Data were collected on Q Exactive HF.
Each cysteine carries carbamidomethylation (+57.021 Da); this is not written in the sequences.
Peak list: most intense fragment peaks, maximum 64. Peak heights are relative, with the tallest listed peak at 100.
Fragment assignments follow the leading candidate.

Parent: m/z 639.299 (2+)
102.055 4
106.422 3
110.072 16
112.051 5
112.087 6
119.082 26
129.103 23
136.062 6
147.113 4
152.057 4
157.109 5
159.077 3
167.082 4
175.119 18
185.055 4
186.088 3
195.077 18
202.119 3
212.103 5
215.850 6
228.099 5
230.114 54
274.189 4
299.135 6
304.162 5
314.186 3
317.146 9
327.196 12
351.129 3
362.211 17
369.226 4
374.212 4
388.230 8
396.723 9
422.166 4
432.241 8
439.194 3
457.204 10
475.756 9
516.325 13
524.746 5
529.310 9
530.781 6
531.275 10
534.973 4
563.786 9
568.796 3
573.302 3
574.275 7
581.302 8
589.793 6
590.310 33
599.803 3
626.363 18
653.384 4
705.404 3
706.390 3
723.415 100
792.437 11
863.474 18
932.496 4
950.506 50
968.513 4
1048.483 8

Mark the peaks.
y1: 175.12
y2: 304.16
y4: 529.31
y5: 626.36
y6: 723.42
y6++: 362.21
y9: 1048.48
y9++: 524.75
b2: 230.11
b3: 317.15
y1-H2O: 157.11
y6-H2O: 705.40
y6-NH3: 706.39
y7-H3PO4: 792.44
y7-H3PO4++: 396.72
y8-H3PO4: 863.47
y9-H3PO4: 950.51
y9-H3PO4++: 475.76
b2-H2O: 212.10
b3-H2O: 299.14
b5-H3PO4: 457.20
a2: 202.12
parent-H3PO4++: 590.31
internal SA: 159.08
imm E: 102.06
imm R-NH3: 112.09

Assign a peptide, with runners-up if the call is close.
- TQSAS(ph)PPPKER: 99%

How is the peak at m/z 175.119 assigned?
That's y1 at m/z 175.119, in other words the last residue (R), charge 1+.

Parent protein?
LINE-1 retrotransposable element ORF1 protein (L1RE1, Q9UN81), residues 14 to 24.

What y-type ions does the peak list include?
y1, y2, y4, y5, y6 and y9.